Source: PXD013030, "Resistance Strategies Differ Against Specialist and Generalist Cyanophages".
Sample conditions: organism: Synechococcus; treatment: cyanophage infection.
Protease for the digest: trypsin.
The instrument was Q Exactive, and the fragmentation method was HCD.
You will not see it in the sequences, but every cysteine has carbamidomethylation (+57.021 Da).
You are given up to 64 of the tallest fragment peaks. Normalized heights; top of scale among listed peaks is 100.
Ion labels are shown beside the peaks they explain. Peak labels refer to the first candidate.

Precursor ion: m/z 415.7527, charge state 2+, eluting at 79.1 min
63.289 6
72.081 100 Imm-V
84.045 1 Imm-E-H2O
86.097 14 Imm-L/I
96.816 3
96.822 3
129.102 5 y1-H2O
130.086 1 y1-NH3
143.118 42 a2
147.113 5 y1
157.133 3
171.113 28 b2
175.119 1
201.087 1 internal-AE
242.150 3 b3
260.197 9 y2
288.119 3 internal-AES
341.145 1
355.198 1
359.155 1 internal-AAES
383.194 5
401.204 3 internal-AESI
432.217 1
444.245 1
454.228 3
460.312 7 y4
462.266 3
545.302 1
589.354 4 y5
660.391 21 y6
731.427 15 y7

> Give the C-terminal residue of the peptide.
Lysine, i.e. K.

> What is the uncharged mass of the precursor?
First m/z − 1.00728, then × 2: 829.491 Da.

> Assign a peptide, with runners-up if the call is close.
VAAESILK (confident, 99%)

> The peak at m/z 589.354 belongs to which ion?
Ion y5 is the peak at m/z 589.354: the last 5 residues (ESILK), charge 1+.